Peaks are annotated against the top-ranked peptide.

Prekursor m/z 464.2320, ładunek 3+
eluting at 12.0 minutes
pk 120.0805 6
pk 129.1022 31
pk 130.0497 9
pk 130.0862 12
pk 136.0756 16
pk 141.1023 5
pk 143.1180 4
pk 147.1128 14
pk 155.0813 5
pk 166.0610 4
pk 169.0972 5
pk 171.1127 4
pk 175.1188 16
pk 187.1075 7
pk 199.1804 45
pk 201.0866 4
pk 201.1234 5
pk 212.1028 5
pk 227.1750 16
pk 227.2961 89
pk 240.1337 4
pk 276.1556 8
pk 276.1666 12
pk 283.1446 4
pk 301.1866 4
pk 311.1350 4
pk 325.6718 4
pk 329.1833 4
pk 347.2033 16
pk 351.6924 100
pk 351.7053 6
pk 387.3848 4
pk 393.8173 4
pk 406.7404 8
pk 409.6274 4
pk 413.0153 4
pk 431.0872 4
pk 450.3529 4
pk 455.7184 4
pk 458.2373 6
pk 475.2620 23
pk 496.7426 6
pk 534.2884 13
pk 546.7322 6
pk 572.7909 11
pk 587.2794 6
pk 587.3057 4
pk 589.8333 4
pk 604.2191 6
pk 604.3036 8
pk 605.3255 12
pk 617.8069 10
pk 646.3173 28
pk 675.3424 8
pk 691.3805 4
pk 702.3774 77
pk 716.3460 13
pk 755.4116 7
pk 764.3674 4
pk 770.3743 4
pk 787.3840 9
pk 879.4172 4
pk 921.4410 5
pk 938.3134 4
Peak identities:
  175.1188 y1
  276.1666 y2
  347.2033 y3
  475.2620 y4
  604.3036 y5
  675.3424 y6
  587.3057 b5
  716.3460 b6
  787.3840 b7
  587.2794 y5-NH3
  240.1337 b2-H2O
Peptide call: KQ(deam)ELSEAEQATR, strong, 90%
Chemical formula: C56H95N17O24
Bond coverage: 7 of 11
Taxon: Homo sapiens
Observed mass: 1389.674 Da

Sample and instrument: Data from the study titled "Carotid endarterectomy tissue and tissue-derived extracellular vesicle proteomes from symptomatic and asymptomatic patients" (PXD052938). Sample species: Homo sapiens. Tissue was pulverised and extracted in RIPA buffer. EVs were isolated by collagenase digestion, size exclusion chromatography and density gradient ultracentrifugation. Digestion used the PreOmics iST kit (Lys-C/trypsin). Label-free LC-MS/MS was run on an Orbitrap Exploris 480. The proteins underwent trypsin digestion. Spectra were recorded on Orbitrap Exploris 480 using HCD fragmentation.